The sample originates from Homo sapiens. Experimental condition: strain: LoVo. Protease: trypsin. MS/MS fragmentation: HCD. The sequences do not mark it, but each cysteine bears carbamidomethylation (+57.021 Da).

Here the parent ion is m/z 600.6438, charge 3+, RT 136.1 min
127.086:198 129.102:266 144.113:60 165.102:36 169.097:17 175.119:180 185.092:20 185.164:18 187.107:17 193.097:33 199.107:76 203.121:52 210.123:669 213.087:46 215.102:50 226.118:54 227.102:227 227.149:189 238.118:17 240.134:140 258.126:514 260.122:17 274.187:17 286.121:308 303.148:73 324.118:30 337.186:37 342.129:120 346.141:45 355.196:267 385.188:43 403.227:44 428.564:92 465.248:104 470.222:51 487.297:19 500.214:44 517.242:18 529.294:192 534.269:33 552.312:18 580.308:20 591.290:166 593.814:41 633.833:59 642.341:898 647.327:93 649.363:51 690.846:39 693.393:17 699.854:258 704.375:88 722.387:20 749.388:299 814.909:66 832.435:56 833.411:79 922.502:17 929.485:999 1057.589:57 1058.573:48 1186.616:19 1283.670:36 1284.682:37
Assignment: (+43.01)-KMVDPEKPQLGMIDR
Probability correct: 99%
Alternatives: none
Calculated mass: 1798.9070 Da
Intensity explained: 67%
Organism: Homo sapiens
Measured neutral mass: 1798.910 Da
Marked peaks:
144.11,a1
175.12,y1
185.09,int. DP-CO
187.11,int. VD-CO
193.10,b3-NH3²⁺
199.11,int. PE-CO
213.09,int. DP
215.10,int. VD
226.12,int. PQ
227.10,int. PE
286.12,b2-NH3
303.15,b2
324.12,int. DPE-H2O
337.19,int. PEK-H2O
342.13,int. DPE
346.14,int. MVD
355.20,int. PEK
385.19,b3-NH3
403.23,y3
465.25,y8²⁺
470.22,int. DPEK
500.21,b4-NH3
517.24,b4
529.29,y9²⁺
534.27,y4
580.31,int. PEKPQ
591.29,y5
593.81,y10²⁺
633.83,b11²⁺
642.34,y11²⁺
693.39,int. PEKPQL
699.85,y12²⁺
704.38,y6
749.39,y13²⁺
814.91,y14²⁺
832.44,y7
929.49,y8
1057.59,y9
1186.62,y10
1283.67,y11
1284.68,y11 iso1